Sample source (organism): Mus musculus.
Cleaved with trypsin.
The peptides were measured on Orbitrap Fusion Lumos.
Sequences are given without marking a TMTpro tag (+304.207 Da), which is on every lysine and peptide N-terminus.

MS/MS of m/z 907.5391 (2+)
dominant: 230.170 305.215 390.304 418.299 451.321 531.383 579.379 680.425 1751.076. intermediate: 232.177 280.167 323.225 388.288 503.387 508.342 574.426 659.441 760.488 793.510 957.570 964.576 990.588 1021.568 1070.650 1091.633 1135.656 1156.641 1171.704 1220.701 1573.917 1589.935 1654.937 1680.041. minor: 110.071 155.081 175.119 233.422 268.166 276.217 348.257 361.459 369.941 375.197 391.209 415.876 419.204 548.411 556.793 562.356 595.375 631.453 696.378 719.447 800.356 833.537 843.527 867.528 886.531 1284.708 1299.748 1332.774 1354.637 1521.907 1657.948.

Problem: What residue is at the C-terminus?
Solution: Residue: lysine (K).

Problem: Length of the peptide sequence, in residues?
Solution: 10 amino acid residues.

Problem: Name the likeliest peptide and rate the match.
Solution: LLQTM[+15.9949]NLTQK (near certain, 99%)

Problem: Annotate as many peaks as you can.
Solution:
- y1, 451.321
- y2, 579.379
- y3, 680.425
- y4, 793.510
- b1, 418.299
- b2, 531.383
- b3, 659.441
- b4, 760.488
- b6, 1021.568
- y2-NH3, 562.356
- y6-CH4SO, 990.588
- y7-CH4SO, 1091.633
- y9-CH4SO, 1332.774
- b5-CH4SO, 843.527
- b6-CH4SO, 957.570
- b7-CH4SO, 1070.650
- b8-CH4SO, 1171.704
- a1, 390.304
- a2, 503.387
- a3, 631.453
- cleaved tag, 305.215

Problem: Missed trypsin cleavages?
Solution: The peptide contains none.

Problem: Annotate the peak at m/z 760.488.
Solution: The peak at m/z 760.488 comes from b4, that is, the first 4 residues (LLQT), charge 1+.

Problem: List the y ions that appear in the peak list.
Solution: y1, y2, y3 and y4.

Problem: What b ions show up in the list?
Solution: b1, b2, b3, b4 and b6.